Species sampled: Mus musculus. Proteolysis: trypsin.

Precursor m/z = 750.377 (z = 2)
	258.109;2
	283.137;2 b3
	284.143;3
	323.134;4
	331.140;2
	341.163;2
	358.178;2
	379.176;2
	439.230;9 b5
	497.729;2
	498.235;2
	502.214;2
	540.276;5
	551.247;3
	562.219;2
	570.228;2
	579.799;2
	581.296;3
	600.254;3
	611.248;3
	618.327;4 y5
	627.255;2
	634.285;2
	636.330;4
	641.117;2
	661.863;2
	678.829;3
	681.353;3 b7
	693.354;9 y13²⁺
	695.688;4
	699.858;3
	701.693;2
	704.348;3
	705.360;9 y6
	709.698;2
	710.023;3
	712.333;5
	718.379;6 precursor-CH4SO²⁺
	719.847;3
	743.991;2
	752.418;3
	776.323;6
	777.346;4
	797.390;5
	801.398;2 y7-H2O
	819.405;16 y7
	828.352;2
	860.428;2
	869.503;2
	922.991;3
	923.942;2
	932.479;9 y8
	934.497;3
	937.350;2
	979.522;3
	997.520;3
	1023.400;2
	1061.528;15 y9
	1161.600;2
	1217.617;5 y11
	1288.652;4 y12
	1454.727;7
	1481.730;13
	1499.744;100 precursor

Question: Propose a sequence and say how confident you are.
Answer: [+57.0215]-GPAGVELNSM[+15.9949]QPVK - 85%

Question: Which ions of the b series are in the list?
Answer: b3, b5 and b7.